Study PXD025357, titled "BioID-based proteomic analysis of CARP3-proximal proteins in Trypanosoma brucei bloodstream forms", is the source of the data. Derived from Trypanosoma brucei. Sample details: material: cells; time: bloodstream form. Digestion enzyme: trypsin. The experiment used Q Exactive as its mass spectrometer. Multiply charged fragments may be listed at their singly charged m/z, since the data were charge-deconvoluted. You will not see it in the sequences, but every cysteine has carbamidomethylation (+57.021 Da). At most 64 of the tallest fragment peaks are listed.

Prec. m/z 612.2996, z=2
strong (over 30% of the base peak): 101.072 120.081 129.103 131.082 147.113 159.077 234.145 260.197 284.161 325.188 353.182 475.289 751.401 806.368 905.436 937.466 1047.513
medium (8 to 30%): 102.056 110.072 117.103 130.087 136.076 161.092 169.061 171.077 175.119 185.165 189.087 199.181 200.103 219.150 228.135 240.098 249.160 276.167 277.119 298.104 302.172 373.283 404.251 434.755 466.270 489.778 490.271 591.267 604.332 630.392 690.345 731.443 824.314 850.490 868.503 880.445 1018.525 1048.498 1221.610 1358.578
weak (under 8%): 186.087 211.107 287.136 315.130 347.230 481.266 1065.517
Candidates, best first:
* SAQGEFEAGISK: very strong
Modified residues: none
Molecular formula: C52H82N14O20
Precursor mass error: +1.4 ppm
Share of listed intensity explained: 52%
What each peak is:
ion	m/z
y9	937.466
Imm-Q	101.072
y10-H2O	1047.513
a2	131.082
y5	475.289
y2	234.145
y1	147.113
b2	159.077
Imm-F	120.081
y7	751.401
y1-H2O	129.103
y4	404.251
y6	604.332
y10-NH3	1048.498
y1-NH3	130.087
y8	880.445
int. EF	277.119
Imm-E	102.056
int. AQ	200.103
int. QGE	315.130
b3	287.136
int. QG	186.087
y3	347.230
y10	1065.517